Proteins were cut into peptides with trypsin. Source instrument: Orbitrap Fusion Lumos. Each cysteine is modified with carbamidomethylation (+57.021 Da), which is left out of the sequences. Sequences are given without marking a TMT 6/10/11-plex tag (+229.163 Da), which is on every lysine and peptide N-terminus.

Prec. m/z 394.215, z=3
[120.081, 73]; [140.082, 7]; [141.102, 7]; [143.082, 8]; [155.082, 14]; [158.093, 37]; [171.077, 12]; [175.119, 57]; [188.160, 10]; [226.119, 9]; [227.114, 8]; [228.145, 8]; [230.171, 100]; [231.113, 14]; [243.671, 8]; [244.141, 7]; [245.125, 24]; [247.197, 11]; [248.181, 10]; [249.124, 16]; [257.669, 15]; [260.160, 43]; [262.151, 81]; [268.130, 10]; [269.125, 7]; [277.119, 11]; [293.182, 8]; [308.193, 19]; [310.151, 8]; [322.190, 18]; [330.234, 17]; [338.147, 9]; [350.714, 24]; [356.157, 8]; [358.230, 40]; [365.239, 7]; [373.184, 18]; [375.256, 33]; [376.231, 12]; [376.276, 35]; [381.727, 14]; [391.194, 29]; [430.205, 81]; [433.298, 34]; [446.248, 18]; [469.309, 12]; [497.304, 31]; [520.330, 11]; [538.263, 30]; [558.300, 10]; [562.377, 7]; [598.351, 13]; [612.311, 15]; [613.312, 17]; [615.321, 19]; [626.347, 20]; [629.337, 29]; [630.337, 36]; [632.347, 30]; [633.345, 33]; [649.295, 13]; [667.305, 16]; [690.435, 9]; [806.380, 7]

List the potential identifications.
QREFESR - 99%

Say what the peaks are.
175.119 [y1], 262.151 [y2], 391.194 [y3], 538.263 [y4], 667.305 [y5], 358.230 [b1], 257.669 [b2^2+], 322.190 [b3^2+], 158.093 [y1-NH3], 244.141 [y2-H2O], 245.125 [y2-NH3], 373.184 [y3-H2O], 649.295 [y5-H2O], 806.380 [y6-NH3], 497.304 [b2-NH3], 626.347 [b3-NH3], 330.234 [a1], 120.081 [imm. F], 230.171 [intact tag]